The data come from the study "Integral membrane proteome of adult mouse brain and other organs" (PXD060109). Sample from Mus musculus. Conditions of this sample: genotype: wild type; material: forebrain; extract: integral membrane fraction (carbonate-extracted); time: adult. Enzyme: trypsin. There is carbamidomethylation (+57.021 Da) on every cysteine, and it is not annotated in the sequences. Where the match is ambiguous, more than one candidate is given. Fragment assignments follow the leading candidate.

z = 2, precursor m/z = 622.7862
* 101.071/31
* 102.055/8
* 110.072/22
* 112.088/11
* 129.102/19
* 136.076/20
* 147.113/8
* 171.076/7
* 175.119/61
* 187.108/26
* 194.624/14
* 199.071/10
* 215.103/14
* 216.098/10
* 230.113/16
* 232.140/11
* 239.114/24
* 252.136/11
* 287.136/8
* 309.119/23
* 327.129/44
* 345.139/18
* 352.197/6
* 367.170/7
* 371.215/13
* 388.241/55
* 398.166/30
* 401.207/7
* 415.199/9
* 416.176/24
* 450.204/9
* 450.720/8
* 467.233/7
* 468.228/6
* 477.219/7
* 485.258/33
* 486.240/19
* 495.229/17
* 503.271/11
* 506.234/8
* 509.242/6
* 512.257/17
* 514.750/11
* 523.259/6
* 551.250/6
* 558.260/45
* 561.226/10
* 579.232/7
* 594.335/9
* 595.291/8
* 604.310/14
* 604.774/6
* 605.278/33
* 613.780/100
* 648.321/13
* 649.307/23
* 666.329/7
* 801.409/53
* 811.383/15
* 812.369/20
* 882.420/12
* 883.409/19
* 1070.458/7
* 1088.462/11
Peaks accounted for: y1 (175.12), y3 (388.24), y4 (503.27), y5 (666.33), y6²⁺ (415.20), y7²⁺ (450.72), y8²⁺ (514.75), y9²⁺ (558.26), b3 (345.14), b4 (416.18), b5 (579.23), b9 (1070.46), y3-NH3 (371.22), y4-H2O (485.26), y4-NH3 (486.24), y5-H2O (648.32), y5-NH3 (649.31), y6-H2O (811.38), y6-NH3 (812.37), y7-H2O (882.42), y7-NH3 (883.41), y8-NH3²⁺ (506.23), b2-H2O (199.07), b3-H2O (327.13), b4-H2O (398.17), b5-H2O (561.23), a1 (102.06), precursor-H2O²⁺ (613.78), int. SQ (216.10), int. SQA (287.14), immonium Q (101.07), immonium R-NH3 (112.09), immonium Y (136.08)
Rank 1: ESQAYYDGRR
Certainty: near certain
Calculated mass: 1243.5582 Da
Backbone bonds with an ion: 8 of 9
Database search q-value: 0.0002
Observed mass: 1243.558 Da
Order taken from the database: G8-R9